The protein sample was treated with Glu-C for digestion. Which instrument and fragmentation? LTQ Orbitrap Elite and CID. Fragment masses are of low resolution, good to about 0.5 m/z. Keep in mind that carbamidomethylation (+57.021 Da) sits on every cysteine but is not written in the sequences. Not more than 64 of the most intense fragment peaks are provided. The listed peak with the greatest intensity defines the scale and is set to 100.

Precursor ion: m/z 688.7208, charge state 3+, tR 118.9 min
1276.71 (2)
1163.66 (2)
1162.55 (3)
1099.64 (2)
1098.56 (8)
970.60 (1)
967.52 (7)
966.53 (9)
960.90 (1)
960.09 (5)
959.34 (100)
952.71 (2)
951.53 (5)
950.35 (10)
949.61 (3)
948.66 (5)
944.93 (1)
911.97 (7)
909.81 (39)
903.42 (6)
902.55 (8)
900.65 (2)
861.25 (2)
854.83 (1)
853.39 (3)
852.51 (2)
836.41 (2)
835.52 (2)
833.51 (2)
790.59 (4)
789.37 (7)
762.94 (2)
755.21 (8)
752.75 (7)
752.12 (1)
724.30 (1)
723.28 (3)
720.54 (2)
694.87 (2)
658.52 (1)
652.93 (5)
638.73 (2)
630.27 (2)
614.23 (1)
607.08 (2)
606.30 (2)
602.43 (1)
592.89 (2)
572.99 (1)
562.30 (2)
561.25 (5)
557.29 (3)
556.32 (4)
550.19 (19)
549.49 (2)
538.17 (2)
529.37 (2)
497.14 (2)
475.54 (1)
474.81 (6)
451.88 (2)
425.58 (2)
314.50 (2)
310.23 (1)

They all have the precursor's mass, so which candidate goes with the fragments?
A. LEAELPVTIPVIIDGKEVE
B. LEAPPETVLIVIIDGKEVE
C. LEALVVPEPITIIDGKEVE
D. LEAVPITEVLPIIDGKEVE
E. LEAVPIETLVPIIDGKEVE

Option A. In terms of matched b and y ions, the counts are 18 for A, 11 for B, 12 for C, 14 for D and 15 for E.

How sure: 0.99
Ion assignments:
474.81,b(9)-H2O++
538.17,b(5)-H2O
550.19,y(10)++
556.32,b(5)
561.25,y(5)
562.30,y(5) isotope
606.30,y(11)++
755.21,y(14)++
789.37,y(7)
853.39,b(8)
902.55,y(8)
909.81,b(17)++
911.97,y(17)++
950.35,b(18)-H2O++ or b(18)-NH3++
959.34,b(18)++
966.53,b(9)
967.52,b(9) isotope
1098.56,y(10)
1099.64,y(10) isotope
1162.55,b(11)
1163.66,b(11) isotope